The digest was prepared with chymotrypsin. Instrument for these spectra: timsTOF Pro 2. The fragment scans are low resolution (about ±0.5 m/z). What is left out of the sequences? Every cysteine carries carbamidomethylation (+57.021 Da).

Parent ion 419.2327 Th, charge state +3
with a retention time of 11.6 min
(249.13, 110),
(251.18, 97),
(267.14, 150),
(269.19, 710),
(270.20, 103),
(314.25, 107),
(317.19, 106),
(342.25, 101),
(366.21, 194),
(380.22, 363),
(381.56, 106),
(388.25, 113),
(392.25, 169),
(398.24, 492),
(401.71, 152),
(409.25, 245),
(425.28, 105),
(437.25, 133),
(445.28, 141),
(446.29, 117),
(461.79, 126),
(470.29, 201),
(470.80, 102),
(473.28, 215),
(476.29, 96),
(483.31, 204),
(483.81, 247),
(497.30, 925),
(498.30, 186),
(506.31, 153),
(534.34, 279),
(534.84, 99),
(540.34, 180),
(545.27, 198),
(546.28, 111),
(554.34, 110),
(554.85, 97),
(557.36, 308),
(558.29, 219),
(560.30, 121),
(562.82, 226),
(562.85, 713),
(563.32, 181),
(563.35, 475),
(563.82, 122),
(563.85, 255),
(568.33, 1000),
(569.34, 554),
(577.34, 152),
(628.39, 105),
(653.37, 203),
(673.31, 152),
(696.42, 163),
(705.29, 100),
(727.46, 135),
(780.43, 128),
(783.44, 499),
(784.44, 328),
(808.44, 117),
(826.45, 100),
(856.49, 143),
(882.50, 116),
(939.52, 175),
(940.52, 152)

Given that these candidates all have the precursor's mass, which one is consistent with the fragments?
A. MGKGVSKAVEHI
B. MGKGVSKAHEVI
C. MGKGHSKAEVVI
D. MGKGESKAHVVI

A

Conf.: confident
Fragment annotation:
| m/z | ion |
|---|---|
| 251.18 | y2-H2O |
| 269.19 | y2 |
| 317.19 | b3 |
| 380.22 | b8²⁺ |
| 392.25 | y7²⁺ |
| 398.24 | y3 |
| 445.28 | a5 |
| 470.29 | y9²⁺ |
| 473.28 | b5 |
| 497.30 | y4 |
| 498.30 | y4 isotope |
| 534.34 | y10²⁺ |
| 560.30 | b6 |
| 562.82 | y11²⁺ or b11²⁺ |
| 568.33 | y5 |
| 696.42 | y6 |
| 783.44 | y7 |
| 784.44 | y7 isotope |
| 882.50 | y8 |
| 939.52 | y9 |